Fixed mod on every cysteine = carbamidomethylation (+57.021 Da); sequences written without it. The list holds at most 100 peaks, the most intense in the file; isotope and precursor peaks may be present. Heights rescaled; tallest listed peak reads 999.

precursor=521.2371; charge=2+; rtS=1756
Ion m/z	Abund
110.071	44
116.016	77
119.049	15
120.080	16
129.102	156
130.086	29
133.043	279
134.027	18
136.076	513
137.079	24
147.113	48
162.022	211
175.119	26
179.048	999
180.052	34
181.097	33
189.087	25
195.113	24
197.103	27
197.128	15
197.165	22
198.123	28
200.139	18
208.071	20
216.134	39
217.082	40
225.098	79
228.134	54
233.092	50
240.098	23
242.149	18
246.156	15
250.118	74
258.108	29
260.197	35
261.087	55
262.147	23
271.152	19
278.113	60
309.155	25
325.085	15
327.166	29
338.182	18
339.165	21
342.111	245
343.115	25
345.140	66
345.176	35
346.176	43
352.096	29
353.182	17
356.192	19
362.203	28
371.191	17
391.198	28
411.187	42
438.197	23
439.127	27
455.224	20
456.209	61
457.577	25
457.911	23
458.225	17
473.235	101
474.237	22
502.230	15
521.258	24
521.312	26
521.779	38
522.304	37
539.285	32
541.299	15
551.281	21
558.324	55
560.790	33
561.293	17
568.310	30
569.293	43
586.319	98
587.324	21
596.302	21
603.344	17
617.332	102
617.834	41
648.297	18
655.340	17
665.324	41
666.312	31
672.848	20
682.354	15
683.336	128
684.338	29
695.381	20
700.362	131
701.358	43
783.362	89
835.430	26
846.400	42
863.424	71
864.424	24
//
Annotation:
133.04: imm. C(cam)
136.08: imm. Y
137.08: imm. Y iso1
179.05: y1
180.05: y1 iso1
189.09: internal SE-CO
198.12: b2-H2O
200.14: internal LN-CO
216.13: b2
217.08: internal SE
228.13: internal LN
240.10: internal EQ-H2O
242.15: internal QL
250.12: internal NY-CO
258.11: internal EQ
278.11: internal NY
327.17: b3-H2O
342.11: y2
343.12: y2 iso1
345.14: internal SEQ
345.18: b3
353.18: internal EQL-H2O
356.19: internal QLN
371.19: internal EQL
391.20: internal LNY
439.13: y3-NH3
455.22: b4-H2O
456.21: b4-NH3
458.23: internal SEQL
473.24: b4
474.24: b4 iso1
558.32: a5
568.31: b5-H2O
569.29: b5-NH3
586.32: b5
587.32: b5 iso1
682.35: b6-H2O
683.34: b6-NH3
684.34: b6-NH3 iso1
700.36: b6
835.43: a7
846.40: b7-NH3
863.42: b7
864.42: b7 iso1
Matches:
  KSEQLNYC	99%
Formula: C43H68N12O16S | Calculated mass: 1040.4597 Da | Share of listed intensity explained: 64% | Backbone bonds with an ion: 6 of 7 | From protein: Guanine nucleotide-binding protein subunit beta-5 (GNB5, A0AAA9TXR3) | Taxon: Bos taurus | Neutral mass: 1040.460 Da | Termini: one end was not made by the enzyme | Order not fixed by the main ion series: K1-S2

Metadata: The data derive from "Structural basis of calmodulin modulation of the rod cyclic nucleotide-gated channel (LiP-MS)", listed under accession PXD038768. Derived from Bos taurus. Recorded for this sample: material: rod outer segment membranes. The protein sample was treated with trypsin for digestion. Acquisition details: instrument Orbitrap Exploris 480, fragmentation HCD.